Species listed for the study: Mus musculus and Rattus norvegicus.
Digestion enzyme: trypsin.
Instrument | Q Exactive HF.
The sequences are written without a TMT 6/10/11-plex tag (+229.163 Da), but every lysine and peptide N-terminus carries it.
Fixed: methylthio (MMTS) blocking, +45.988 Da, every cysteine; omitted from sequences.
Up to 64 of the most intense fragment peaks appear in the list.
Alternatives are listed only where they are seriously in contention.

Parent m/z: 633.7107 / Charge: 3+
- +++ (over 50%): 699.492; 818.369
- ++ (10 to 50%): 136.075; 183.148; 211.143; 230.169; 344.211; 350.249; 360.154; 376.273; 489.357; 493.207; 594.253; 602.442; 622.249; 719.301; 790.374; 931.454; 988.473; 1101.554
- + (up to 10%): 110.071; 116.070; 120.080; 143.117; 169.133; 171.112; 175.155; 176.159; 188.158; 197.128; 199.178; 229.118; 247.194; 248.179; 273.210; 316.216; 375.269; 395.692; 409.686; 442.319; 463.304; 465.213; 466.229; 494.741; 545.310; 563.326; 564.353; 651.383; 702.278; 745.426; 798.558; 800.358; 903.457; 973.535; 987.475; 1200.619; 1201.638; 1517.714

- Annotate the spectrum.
  376.273: y(1)+ | 489.357: y(2)+ | 602.442: y(3)+ | 699.492: y(4)+ | 350.249: y(4)++ | 798.558: y(5)+ | 344.211: b(1)+ | 493.207: b(2)+ | 622.249: b(3)+ | 719.301: b(4)+ | 818.369: b(5)+ | 931.454: b(6)+ | 988.473: b(7)+ | 1101.554: b(8)+ | 1200.619: b(9)+ | 702.278: b(4)-NH3+ | 800.358: b(5)-H2O+ | 316.216: a(1)+ | 465.213: a(2)+ | 594.253: a(3)+ | 790.374: a(5)+ | 903.457: a(6)+ | 143.117: int(IG-CO) | 169.133: int(PV-CO) | 171.112: int(IG) | 183.148: int(PI-CO) | 197.128: int(PV) | 211.143: int(PI) | 230.169: tag ion

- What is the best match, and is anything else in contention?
  NCEPVIGLVPILK
Confidence: 99%

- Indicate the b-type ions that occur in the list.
  b1, b2, b3, b4, b5, b6, b7, b8 and b9.

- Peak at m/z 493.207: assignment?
  m/z: 493.207 | Ion: b(2)+ | Description: the first 2 residues (NC), charge 1+

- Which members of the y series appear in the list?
  y1, y2, y3, y4 and y5.